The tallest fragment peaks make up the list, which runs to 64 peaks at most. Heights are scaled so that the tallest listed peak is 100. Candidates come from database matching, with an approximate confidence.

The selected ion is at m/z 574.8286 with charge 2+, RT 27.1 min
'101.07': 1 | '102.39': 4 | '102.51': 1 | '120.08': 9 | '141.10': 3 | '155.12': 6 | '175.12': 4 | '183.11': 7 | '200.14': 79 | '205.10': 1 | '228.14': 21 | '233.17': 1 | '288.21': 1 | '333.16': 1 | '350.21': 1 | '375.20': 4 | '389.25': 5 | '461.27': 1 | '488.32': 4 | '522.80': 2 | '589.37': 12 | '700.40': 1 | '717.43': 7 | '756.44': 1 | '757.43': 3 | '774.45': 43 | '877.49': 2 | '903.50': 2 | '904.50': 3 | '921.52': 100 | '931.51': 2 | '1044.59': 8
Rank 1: NIFGQTVTIR
Assignment confidence: 0.99
Alternative assignments: nothing close
Modifications: none; Calculated monoisotopic mass: 1147.6350 Da; Precursor error: +6.7 ppm; Bonds covered: 8 of 9; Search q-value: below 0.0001; Stretches of unproven order: N1-I2
Labelled peaks:
| m/z | ion |
|---|---|
| 101.07 | imm Q |
| 120.08 | imm F |
| 175.12 | y1 |
| 200.14 | a2 |
| 205.10 | FG internal |
| 228.14 | b2 |
| 288.21 | y2 |
| 333.16 | FGQ internal |
| 350.21 | y6-H2O(2+) |
| 375.20 | b3 |
| 389.25 | y3 |
| 461.27 | y8(2+) |
| 488.32 | y4 |
| 589.37 | y5 |
| 700.40 | y6-NH3 |
| 717.43 | y6 |
| 756.44 | y7-H2O |
| 757.43 | y7-NH3 |
| 774.45 | y7 |
| 904.50 | y8-NH3 |
| 921.52 | y8 |

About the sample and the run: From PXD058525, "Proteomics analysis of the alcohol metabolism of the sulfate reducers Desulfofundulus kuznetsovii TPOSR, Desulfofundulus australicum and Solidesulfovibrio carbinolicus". Conditions of this sample: material: cells; genotype: wild type; treatment: electron donor: ethanol; dose: 20 mM; medium: sulfate basal medium with cobalt and vitamin B12; time: mid-exponential phase. Digestion: trypsin. Run on Orbitrap Exploris 480, fragmented with HCD.